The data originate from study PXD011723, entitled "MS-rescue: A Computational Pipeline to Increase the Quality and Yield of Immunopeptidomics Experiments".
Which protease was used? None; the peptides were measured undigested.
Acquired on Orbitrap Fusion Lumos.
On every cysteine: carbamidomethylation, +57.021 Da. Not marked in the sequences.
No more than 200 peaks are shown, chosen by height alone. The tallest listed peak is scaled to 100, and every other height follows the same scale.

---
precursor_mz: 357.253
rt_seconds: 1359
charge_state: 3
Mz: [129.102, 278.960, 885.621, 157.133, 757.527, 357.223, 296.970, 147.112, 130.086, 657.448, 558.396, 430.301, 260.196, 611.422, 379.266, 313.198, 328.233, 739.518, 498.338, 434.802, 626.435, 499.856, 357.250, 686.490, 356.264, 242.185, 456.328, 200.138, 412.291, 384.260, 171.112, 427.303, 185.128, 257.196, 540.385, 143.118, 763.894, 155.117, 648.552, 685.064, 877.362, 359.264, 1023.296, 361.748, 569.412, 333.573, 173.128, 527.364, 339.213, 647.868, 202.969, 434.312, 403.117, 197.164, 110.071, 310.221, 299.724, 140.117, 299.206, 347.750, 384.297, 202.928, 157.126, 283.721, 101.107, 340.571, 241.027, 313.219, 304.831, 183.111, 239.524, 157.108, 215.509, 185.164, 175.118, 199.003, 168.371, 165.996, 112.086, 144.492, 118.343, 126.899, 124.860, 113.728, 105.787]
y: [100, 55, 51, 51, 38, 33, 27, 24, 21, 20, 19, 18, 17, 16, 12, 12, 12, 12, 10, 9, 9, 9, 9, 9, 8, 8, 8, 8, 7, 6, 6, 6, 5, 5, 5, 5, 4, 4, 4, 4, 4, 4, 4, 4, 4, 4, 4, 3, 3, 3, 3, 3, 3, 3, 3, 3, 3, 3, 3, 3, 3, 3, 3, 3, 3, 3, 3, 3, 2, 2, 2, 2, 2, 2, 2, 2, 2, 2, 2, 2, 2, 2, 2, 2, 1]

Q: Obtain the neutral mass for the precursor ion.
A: Mass (neutral) 1068.737 Da, computed as (m/z − 1.00728) × 3.

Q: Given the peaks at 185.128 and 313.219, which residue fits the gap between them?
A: A difference of 128.091 is observed; it matches lysine (K), residue mass 128.095.

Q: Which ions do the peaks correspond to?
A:
ion	m/z
y1 +K	147.112
y2 +L	260.196
y3 +V	359.264
y4 +A	430.301
y5 +K	558.396
y6 +K	686.490
y7 +A	757.527
y7^2	379.266
y8 +K	885.621
y9^2 +L	499.856
y9^3	333.573
b2 +AL	185.128
b3 +K	313.219
b4 +A	384.260
y1-H2O	129.102
y1-NH3	130.086
y2-H2O	242.185
y4-H2O	412.291
y8-NH3^2	434.802
a2	157.133
a4	356.264
precursor^3	357.250
int. KAV	299.206
int. KAK	328.233
int. KKAV	427.303
int. KAKK	456.328
Imm-K	101.107

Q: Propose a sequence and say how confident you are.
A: ALKAKKAVLK, 0.99